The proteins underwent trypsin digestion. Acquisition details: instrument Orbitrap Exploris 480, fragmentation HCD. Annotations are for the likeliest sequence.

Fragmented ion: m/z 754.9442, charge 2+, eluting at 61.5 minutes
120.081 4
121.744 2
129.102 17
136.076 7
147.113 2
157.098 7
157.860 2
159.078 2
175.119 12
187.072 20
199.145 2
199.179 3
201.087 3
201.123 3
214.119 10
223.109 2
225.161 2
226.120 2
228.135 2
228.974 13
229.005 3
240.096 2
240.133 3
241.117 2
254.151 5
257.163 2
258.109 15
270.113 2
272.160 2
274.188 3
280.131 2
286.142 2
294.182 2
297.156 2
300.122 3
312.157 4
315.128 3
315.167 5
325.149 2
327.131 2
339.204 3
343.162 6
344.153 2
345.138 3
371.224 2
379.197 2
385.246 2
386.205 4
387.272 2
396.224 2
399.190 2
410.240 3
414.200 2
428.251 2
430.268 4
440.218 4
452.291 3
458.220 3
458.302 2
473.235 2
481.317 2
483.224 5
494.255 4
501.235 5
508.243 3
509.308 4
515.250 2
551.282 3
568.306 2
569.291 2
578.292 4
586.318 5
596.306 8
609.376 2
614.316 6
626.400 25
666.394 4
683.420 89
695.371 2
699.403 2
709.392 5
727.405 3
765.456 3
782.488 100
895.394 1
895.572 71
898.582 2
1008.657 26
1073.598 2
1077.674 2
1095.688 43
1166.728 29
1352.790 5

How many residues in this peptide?
16 amino acid residues.

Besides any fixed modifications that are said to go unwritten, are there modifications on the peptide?
No, none to report.

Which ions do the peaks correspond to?
175.119: y1 +R | 274.188: y2 +V | 387.272: y3 +I | 626.400: y6 +PAA | 683.420: y7 +G | 782.488: y8 +V | 895.572: y9 +I | 1008.657: y10 +L | 1095.688: y11 +S | 1166.728: y12 +A | 1352.790: y14 +GE | 157.098: b2 +GV | 214.119: b3 +G | 343.162: b4 +E | 414.200: b5 +A | 501.235: b6 +S | 614.316: b7 +L | 727.405: b8 +I | 257.163: y2-NH3 | 609.376: y6-NH3 | 666.394: y7-NH3 | 765.456: y8-NH3 | 1077.674: y11-H2O | 325.149: b4-H2O | 483.224: b6-H2O | 596.306: b7-H2O | 709.392: b8-H2O | 129.102: a2 | 315.167: a4 | 386.205: a5 | 473.235: a6 | 586.318: a7 | 699.403: a8 | 159.078: internal AS | 187.072: internal GE | 201.087: internal EA | 201.123: internal SL | 226.120: internal GPA | 240.096: internal GEA-H2O | 240.133: internal PAA | 254.151: internal VGP | 258.109: internal GEA | 272.160: internal ASL | 286.142: internal VGE | 297.156: internal GPAA | 385.246: internal ASLI | 452.291: internal PAAIV

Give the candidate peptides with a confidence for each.
1) GVGEASLIVGPAAIVR	near certain

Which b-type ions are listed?
b2, b3, b4, b5, b6, b7 and b8.